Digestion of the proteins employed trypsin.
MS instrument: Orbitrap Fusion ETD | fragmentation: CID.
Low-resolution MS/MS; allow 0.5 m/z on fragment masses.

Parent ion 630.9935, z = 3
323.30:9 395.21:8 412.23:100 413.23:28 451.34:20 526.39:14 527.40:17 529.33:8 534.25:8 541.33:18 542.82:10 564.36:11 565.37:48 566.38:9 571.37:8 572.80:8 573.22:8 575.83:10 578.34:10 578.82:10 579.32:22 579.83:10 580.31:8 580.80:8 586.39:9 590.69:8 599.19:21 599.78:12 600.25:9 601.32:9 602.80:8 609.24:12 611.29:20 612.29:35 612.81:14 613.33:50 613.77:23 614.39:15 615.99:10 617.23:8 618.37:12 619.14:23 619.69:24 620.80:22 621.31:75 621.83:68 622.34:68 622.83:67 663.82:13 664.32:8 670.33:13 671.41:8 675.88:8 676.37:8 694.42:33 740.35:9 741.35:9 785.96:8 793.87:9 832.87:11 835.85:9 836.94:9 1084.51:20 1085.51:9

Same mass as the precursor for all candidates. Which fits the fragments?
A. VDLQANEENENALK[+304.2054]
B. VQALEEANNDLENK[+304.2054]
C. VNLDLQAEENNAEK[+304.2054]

Select B (VQALEEANNDLENK[+304.2054]). Matched b and y fragment ions: 3 for A, 13 for B and 2 for C.

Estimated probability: 0.99
Ions assigned: 395.21 b4-NH3 | 412.23 b4 | 413.23 b4 M+1 | 451.34 y1 | 541.33 b5 | 542.82 b10²⁺ | 565.37 y2 | 566.38 y2 M+1 | 575.83 y7²⁺ | 599.78 b11²⁺ | 611.29 y8²⁺ | 663.82 b12²⁺ | 670.33 b6 | 675.88 y9²⁺ | 694.42 y3 | 740.35 y10²⁺ | 741.35 b7 | 1084.51 b10 | 1085.51 b10 M+1